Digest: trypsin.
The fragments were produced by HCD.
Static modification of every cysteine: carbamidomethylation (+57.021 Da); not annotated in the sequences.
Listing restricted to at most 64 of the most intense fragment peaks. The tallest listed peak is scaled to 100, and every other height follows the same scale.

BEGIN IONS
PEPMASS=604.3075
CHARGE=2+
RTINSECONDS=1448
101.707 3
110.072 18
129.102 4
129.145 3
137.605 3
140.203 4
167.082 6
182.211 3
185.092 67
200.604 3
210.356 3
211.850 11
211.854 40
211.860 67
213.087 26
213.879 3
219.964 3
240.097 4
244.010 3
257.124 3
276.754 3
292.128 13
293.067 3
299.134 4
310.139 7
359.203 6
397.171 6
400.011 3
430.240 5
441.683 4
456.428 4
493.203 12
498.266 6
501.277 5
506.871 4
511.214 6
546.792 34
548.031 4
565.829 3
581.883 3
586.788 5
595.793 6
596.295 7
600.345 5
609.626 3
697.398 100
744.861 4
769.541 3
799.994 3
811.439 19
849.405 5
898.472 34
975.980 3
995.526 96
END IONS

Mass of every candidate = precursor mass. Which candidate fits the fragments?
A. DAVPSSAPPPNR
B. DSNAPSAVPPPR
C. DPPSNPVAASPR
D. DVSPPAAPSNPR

Answer: C
Matched fragment ions of the b and y series: 1 for A, 1 for B, 15 for C and 1 for D.

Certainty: high, 99%
Labelled peaks: 185.092 is a2, 213.087 is b2, 292.128 is b3-H2O, 299.134 is internal-PSN, 310.139 is b3, 359.203 is y3, 397.171 is b4, 430.240 is y4, 493.203 is b5-H2O, 498.266 is y10(2+), 501.277 is y5, 511.214 is b5, 546.792 is y11(2+), 595.793 is precursor-NH3(2+), 596.295 is precursor-NH3(2+) isotope, 600.345 is y6, 697.398 is y7, 811.439 is y8, 849.405 is b9, 898.472 is y9, 995.526 is y10